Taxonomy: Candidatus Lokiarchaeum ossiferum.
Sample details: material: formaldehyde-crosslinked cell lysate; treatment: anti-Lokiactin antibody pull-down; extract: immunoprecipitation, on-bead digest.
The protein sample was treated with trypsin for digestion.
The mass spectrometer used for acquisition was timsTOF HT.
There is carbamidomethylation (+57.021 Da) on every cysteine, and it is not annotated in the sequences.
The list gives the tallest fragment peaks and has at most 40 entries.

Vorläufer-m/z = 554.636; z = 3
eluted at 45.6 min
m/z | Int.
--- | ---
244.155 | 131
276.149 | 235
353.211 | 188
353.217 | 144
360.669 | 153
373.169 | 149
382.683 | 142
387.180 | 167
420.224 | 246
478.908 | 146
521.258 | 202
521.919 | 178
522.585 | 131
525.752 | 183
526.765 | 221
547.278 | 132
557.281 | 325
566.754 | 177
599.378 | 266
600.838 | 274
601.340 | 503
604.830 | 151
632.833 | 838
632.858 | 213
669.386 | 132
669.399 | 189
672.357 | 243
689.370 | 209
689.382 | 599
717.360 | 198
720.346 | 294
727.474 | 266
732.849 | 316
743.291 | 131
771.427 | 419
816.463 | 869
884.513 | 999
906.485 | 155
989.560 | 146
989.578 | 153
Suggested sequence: GNIIGAM[Oxidation]DFKPLIEK
Reliability: 0.90
Mods: oxidation on M7 | Monoisotopic mass: 1660.8858 Da | Matched intensity: 22% | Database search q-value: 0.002 | Protein match: Uncharacterized protein (NEF87_002070, A0ABY6HQW4) | Protein's organism: Candidatus Lokiarchaeum | Measured neutral mass: 1660.886 Da | Residues whose order the peaks leave open: G1-I3, G5-M7, D8-F9, P11-K15
Marked peaks:
y5: 599.378
y6: 727.474
y8: 989.560
y11++: 632.833
y12++: 689.382
y11-CH4SO++: 600.838